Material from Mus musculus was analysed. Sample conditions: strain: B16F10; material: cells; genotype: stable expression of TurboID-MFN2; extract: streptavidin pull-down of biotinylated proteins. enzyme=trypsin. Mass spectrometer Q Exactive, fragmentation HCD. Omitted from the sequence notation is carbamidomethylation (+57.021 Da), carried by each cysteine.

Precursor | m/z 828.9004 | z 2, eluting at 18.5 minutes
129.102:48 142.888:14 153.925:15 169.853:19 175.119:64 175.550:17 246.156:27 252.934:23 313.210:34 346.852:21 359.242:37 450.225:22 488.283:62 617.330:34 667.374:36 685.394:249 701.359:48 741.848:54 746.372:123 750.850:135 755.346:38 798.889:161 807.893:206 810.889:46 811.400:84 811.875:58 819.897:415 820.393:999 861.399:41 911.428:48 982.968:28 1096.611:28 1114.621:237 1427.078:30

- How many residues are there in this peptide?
  13 amino acid residues.

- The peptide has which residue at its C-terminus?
  That is arginine (R).

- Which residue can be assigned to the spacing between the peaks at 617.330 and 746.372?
  The gap equals 129.042 and corresponds to glutamate (E), which has a residue mass of 129.043.

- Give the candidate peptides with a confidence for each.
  {"RRQPEEDEEELAR": 0.99}

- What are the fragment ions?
  820.393 [precursor-NH3^2]; 819.897 [precursor-H2O^2]; 750.850 [y12^2]; 746.372 [y6]; 175.119 [y1]; 488.283 [y4]; 741.848 [b12^2]; 911.428 [b7]; 861.399 [y7]; 359.242 [y3]; 667.374 [b5]; 313.210 [b2]; 617.330 [y5]; 246.156 [y2]